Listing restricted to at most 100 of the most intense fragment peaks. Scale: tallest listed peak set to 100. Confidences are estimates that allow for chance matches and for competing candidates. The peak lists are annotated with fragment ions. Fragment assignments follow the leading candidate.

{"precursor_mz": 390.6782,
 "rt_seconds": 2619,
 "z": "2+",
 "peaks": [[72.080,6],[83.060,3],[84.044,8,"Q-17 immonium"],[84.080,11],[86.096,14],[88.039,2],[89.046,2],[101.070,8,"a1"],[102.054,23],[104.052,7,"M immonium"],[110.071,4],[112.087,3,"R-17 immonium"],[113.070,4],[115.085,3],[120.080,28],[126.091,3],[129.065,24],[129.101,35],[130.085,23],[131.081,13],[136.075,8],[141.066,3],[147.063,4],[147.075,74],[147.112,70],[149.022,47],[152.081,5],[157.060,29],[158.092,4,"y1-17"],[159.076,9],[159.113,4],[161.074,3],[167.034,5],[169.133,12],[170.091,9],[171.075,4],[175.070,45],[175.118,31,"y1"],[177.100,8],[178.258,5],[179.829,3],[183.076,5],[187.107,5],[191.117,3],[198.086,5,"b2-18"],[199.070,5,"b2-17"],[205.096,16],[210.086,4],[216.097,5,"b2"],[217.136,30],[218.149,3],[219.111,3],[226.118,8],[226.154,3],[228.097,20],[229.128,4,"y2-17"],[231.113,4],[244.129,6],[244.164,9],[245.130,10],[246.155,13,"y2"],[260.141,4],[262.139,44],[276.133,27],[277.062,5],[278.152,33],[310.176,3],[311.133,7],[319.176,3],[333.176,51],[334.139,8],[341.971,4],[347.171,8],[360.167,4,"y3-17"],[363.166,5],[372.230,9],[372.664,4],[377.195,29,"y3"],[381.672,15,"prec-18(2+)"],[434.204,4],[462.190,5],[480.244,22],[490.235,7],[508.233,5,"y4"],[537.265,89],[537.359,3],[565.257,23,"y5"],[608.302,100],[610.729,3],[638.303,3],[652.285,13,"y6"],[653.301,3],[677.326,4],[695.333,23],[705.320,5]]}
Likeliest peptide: QSGMMAR [probable]
Mods: none
Chemical formula: C29H53N11O10S2
Calculated mass: 779.3418 Da
Matched intensity: 14%
Cleavages seen: 6 of 6
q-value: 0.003
Observed mass: 779.342 Da

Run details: Experimental condition: organism: Saccharomyces cerevisiae. Proteolysis was carried out with trypsin. The technique used to fragment the peptides was HCD.